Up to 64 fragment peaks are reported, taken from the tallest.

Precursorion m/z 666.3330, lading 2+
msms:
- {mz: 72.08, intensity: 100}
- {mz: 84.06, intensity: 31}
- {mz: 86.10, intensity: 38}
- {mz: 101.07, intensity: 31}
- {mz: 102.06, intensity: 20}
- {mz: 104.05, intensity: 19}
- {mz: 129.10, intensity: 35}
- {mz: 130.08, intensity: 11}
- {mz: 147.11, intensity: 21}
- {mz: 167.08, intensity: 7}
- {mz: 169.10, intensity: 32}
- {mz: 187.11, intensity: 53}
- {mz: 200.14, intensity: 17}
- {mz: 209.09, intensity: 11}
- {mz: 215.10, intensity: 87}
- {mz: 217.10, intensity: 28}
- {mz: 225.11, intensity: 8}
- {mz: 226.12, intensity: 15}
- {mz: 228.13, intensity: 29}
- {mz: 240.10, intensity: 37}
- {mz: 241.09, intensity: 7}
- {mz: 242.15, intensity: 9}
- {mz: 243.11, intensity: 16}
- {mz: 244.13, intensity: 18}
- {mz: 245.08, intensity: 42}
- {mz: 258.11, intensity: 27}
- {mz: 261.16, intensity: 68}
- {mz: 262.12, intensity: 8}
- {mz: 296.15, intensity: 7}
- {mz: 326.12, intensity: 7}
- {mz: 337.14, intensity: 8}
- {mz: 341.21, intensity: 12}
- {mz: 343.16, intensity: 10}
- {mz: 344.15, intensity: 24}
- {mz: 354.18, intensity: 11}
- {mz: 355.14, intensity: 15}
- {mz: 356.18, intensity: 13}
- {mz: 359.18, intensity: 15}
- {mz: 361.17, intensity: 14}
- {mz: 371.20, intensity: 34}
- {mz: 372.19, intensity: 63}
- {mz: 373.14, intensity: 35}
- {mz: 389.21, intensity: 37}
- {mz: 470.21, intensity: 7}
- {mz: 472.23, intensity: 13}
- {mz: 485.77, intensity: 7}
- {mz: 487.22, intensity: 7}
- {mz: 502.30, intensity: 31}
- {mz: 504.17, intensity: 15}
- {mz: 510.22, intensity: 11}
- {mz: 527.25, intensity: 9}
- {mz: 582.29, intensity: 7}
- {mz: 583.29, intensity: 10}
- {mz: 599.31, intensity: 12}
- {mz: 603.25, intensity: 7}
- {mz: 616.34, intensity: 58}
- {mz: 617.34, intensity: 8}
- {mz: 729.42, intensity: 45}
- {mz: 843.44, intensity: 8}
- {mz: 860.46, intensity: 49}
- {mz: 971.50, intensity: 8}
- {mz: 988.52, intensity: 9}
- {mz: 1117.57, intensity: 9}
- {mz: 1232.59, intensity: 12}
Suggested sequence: VDEQMLNIQNK
Estimated probability: 99%
Mods: none
Formula: C55H94N16O20S
Monoisotopic mass: 1330.6551 Da
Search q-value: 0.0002
Cleavage: one end was not made by the enzyme
Fragment assignments: 72.08: Imm-V; 101.07: Imm-Q; 102.06: Imm-E; 104.05: Imm-M; 130.08: y1-NH3; 187.11: a2; 200.14: internal LN-CO; 215.10: b2; 228.13: internal LN; 240.10: internal EQ-H2O; 242.15: internal IQ; 243.11: internal QN; 244.13: y2-NH3; 245.08: internal DE; 258.11: internal EQ; 261.16: y2; 344.15: b3; 359.18: internal MLN; 372.19: y3-NH3; 373.14: internal DEQ; 389.21: y3; 502.30: y4; 504.17: internal DEQM; 599.31: y5-NH3; 603.25: b5; 616.34: y5; 617.34: y5 isotope; 729.42: y6; 843.44: y7-NH3; 860.46: y7; 971.50: y8-NH3; 988.52: y8; 1117.57: y9; 1232.59: y10

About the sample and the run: Sample organism: Apis mellifera. Experimental condition: material: sperm; time: adult male, 2-3 weeks after emergence; method: MudPIT, strong cation exchange then C18, Agilent QTOF. Proteins were proteolysed with trypsin.